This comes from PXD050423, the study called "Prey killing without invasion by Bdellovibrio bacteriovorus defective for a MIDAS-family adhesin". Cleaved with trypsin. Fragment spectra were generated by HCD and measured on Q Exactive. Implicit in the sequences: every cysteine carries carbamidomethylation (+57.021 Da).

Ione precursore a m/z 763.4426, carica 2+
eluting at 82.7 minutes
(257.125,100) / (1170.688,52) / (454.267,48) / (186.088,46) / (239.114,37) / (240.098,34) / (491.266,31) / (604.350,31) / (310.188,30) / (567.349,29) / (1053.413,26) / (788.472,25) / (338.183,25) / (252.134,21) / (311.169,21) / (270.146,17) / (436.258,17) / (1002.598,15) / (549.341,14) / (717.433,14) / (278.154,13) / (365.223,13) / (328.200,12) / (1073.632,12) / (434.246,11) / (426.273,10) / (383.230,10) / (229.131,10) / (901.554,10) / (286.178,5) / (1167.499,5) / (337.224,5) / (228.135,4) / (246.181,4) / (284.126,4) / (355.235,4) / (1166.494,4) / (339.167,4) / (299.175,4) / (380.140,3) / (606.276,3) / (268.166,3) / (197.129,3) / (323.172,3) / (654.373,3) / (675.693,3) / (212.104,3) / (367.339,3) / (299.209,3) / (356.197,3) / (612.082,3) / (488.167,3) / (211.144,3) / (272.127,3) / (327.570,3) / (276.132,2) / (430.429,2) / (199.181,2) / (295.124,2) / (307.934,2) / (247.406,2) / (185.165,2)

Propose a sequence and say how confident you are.
QGAVPATIAIIGGVMK, 0.99

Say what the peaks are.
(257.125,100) [b3] / (1170.688,52) [y12] / (454.267,48) [int. PATIA] / (186.088,46) [b2] / (239.114,37) [b3-H2O] / (240.098,34) [b3-NH3] / (491.266,31) [y5] / (604.350,31) [y6] / (310.188,30) [n/a] / (567.349,29) [int. PATIAI] / (1053.413,26) [n/a] / (788.472,25) [y8] / (338.183,25) [b4-H2O] / (252.134,21) [int. PAT-H2O] / (311.169,21) [n/a] / (270.146,17) [int. PAT] / (436.258,17) [n/a] / (1002.598,15) [y10] / (549.341,14) [n/a] / (717.433,14) [y7] / (278.154,13) [y2] / (365.223,13) [n/a] / (328.200,12) [a4] / (1073.632,12) [y11] / (434.246,11) [y4] / (426.273,10) [n/a] / (383.230,10) [int. PATI] / (229.131,10) [a3] / (901.554,10) [y9] / (286.178,5) [int. ATI] / (1167.499,5) [n/a] / (337.224,5) [n/a] / (228.135,4) [int. GAV] / (246.181,4) [n/a] / (284.126,4) [n/a] / (355.235,4) [int. AIIG] / (1166.494,4) [n/a] / (339.167,4) [b4-NH3] / (299.175,4) [n/a] / (380.140,3) [n/a] / (606.276,3) [n/a] / (268.166,3) [int. AVP] / (197.129,3) [int. VP] / (323.172,3) [n/a] / (654.373,3) [n/a] / (675.693,3) [n/a] / (212.104,3) [n/a] / (367.339,3) [n/a] / (299.209,3) [n/a] / (356.197,3) [b4] / (612.082,3) [n/a] / (488.167,3) [n/a] / (211.144,3) [n/a] / (272.127,3) [n/a] / (327.570,3) [n/a] / (276.132,2) [n/a] / (430.429,2) [n/a] / (199.181,2) [n/a] / (295.124,2) [n/a] / (307.934,2) [n/a] / (247.406,2) [n/a] / (185.165,2) [n/a]